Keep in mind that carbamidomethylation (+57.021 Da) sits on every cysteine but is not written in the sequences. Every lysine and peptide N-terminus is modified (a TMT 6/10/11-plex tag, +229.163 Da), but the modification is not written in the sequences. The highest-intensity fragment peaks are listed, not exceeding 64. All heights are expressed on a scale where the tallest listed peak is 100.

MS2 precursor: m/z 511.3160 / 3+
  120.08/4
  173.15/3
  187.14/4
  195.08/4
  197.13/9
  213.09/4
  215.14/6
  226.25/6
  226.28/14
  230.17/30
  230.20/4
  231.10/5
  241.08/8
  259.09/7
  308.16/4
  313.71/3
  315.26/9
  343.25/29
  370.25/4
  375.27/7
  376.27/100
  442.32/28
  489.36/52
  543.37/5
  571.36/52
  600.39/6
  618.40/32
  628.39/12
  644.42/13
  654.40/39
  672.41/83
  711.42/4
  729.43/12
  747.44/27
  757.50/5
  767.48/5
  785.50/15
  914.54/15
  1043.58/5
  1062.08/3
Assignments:
  376.27 y1 +K
  489.36 y2 +L
  618.40 y3 +E
  747.44 y4 +E
  343.25 b1 +I
  442.32 b2 +V
  571.36 b3 +E
  672.41 b4 +T
  785.50 b5 +I
  914.54 b6 +E
  1043.58 b7 +E
  600.39 y3-18
  729.43 y4-18
  654.40 b4-18
  767.48 b5-18
  315.26 a1
  543.37 a3
  187.14 internal TI-28
  197.13 internal TI-18
  213.09 internal ET-18
  215.14 internal TI
  231.10 internal ET
  241.08 internal EE-18
  259.09 internal EE
  230.17 cleaved tag
Top hit: IVETIEELK (confidence 0.99)
Modified residues: only the fixed ones
Molecular formula: C64[13C]8H124N12[15N]2O21
Intensity explained: 87%
Cleavages seen: 8 of 8
Source protein: Zinc finger MYM-type protein 3 (ZMYM3, Q14202)
Protein positions: 912-920
Species: Homo sapiens
Observed mass: 1530.926 Da
Stretches of unproven order: none

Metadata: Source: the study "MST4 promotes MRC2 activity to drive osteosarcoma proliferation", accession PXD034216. The biological source of the sample is Homo sapiens. Conditions of this sample: strain: SaOS-2; material: osteosarcoma cells; tmt mix: MST4 overexpression and empty vector control, three replicates each. Digestion was done with trypsin. Instrument used: Orbitrap Fusion. Fragmentation used: HCD.